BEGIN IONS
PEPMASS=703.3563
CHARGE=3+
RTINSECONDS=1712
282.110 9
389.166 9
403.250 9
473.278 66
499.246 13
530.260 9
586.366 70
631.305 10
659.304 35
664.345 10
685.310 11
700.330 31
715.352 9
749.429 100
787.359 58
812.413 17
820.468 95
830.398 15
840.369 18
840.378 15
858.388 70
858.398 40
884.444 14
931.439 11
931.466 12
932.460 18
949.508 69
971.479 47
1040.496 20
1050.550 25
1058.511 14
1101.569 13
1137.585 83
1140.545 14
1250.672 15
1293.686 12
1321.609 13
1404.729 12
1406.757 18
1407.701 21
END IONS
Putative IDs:
- SAKEGGEQAISTEAYIALNR (0.99)
Modifications: none
Elemental formula: C89H146N26O33
Mass error: -3.5 ppm
Explained intensity: 69%
Bond coverage: 11 of 19
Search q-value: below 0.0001
Protein match: 3-dehydroquinate dehydratase (aroD, Q8X5X7)
Taxon: Escherichia coli
Stretches of unproven order: S1-G6, A17-R20
Ion assignments: 473.28 y4 | 586.37 y5 | 749.43 y6 | 820.47 y7 | 949.51 y8 | 1050.55 y9 | 1137.59 y10 | 1250.67 y11 | 530.26 b6 | 659.30 b7 | 787.36 b8 | 858.40 b9 | 971.48 b10 | 1058.51 b11 | 840.38 b9-H2O | 1040.50 b11-H2O | 631.31 a7 | 830.40 a9 | 389.17 STEA internal

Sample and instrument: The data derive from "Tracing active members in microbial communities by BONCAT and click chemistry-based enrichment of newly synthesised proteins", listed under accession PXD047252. The study covers Saccharomyces cerevisiae and Escherichia coli str. K-12 substr. W3110. Conditions of this sample: extract: newly synthesised protein eluate (amino acid-blocked streptavidin beads). Digestion was done with trypsin. Acquisition was done on Bruker Daltonics timsTOF series.